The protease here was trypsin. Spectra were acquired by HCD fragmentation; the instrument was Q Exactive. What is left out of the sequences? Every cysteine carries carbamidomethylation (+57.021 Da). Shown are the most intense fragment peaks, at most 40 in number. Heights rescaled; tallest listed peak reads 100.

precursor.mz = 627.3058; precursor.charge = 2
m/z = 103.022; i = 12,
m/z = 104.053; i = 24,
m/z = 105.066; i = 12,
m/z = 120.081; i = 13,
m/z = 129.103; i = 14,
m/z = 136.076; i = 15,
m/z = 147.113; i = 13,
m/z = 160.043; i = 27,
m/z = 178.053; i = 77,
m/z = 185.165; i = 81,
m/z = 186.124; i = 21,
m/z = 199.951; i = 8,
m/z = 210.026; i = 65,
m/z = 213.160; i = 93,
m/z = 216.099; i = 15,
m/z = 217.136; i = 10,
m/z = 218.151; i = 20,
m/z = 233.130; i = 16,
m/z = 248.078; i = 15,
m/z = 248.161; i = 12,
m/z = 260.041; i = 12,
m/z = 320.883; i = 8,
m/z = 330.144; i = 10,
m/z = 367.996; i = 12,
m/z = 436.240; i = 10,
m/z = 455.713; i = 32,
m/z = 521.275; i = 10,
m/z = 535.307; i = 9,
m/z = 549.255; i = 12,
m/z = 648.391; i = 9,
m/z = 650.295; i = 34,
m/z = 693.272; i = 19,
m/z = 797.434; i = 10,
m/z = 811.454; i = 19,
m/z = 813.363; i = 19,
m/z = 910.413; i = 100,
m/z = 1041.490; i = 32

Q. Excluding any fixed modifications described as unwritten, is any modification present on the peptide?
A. No, nothing to report.

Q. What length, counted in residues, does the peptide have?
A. It has 11 residues.

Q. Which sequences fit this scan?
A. VLMPYTSEDAK - 99%

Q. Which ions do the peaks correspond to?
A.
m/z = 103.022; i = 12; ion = ?,
m/z = 104.053; i = 24; ion = immonium M,
m/z = 105.066; i = 12; ion = ?,
m/z = 120.081; i = 13; ion = ?,
m/z = 129.103; i = 14; ion = y1-H2O,
m/z = 136.076; i = 15; ion = immonium Y,
m/z = 147.113; i = 13; ion = y1,
m/z = 160.043; i = 27; ion = ?,
m/z = 178.053; i = 77; ion = ?,
m/z = 185.165; i = 81; ion = a2,
m/z = 186.124; i = 21; ion = ?,
m/z = 199.951; i = 8; ion = ?,
m/z = 210.026; i = 65; ion = ?,
m/z = 213.160; i = 93; ion = b2,
m/z = 216.099; i = 15; ion = ?,
m/z = 217.136; i = 10; ion = ?,
m/z = 218.151; i = 20; ion = y2,
m/z = 233.130; i = 16; ion = ?,
m/z = 248.078; i = 15; ion = ?,
m/z = 248.161; i = 12; ion = ?,
m/z = 260.041; i = 12; ion = ?,
m/z = 320.883; i = 8; ion = ?,
m/z = 330.144; i = 10; ion = ?,
m/z = 367.996; i = 12; ion = ?,
m/z = 436.240; i = 10; ion = ?,
m/z = 455.713; i = 32; ion = y8++,
m/z = 521.275; i = 10; ion = ?,
m/z = 535.307; i = 9; ion = ?,
m/z = 549.255; i = 12; ion = y5,
m/z = 648.391; i = 9; ion = ?,
m/z = 650.295; i = 34; ion = y6,
m/z = 693.272; i = 19; ion = internal PYTSED,
m/z = 797.434; i = 10; ion = ?,
m/z = 811.454; i = 19; ion = ?,
m/z = 813.363; i = 19; ion = y7,
m/z = 910.413; i = 100; ion = y8,
m/z = 1041.490; i = 32; ion = ?

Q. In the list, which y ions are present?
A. y1, y2, y5, y6, y7 and y8.

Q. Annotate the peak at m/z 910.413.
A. m/z 910.413 corresponds to y8, i.e. the last 8 residues (PYTSEDAK), charge 1+.

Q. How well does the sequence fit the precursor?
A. That is an error of -3.1 ppm, since the calculated m/z is 627.3077.

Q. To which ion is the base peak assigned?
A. The signal at m/z 910.413 corresponds to y8, namely the last 8 residues (PYTSEDAK), charge 1+.